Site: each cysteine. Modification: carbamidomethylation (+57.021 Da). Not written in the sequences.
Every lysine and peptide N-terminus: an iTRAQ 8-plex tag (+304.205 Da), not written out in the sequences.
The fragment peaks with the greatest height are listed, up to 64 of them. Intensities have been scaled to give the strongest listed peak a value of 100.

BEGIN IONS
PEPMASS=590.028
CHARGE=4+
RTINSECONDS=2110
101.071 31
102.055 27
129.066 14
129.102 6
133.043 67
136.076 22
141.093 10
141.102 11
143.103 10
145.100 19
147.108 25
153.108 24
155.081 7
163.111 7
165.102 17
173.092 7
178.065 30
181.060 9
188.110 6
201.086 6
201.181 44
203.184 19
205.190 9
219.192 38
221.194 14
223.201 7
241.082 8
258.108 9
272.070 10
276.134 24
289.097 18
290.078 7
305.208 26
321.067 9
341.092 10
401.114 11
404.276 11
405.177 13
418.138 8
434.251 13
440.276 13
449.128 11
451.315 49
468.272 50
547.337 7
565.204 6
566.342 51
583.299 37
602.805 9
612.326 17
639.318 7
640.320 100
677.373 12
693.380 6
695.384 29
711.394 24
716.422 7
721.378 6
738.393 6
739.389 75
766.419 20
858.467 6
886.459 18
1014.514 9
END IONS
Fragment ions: 101.071 is immonium Q | 102.055 is immonium E | 133.043 is immonium C(cam) | 136.076 is immonium Y | 173.092 is internal-AE-CO | 201.086 is internal-AE | 258.108 is internal-QE | 272.070 is internal-EC-H2O | 276.134 is internal-FQ | 289.097 is internal-CQ | 290.078 is internal-EC | 305.208 is tag ion | 321.067 is internal-CC | 405.177 is internal-FQE | 418.138 is internal-QEC | 440.276 is a1 | 451.315 is y1 | 468.272 is b1 | 565.204 is internal-FQEC | 566.342 is y2 | 583.299 is b2 | 612.326 is a3 | 640.320 is b3 | 677.373 is y3-H2O | 695.384 is y3 | 711.394 is a4 | 721.378 is b4-H2O | 739.389 is b4 | 766.419 is y4 | 858.467 is a5 | 886.459 is b5 | 1014.514 is b6
Match: YN(+0.98)GVFQECCQAEDK
ID confidence: firm
Modifications: deamidation on N2 | Molecular formula: C86[13C]14H153N25[15N]2O34S2 | Monoisotopic mass: 2356.0925 Da | Cleavages seen: 10 of 13 | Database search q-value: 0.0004 | Neutral mass: 2356.083 Da | Order taken from the database: E7-Q10

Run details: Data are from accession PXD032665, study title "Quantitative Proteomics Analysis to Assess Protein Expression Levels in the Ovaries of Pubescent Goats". Taxon: Capra hircus. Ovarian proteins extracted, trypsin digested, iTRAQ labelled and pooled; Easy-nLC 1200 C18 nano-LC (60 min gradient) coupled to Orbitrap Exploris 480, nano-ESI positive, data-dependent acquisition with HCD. Conditions of this sample: strain: Anhui white goat; material: ovary; itraq mix: prepubertal and pubertal ovaries. The proteins were cleaved with trypsin.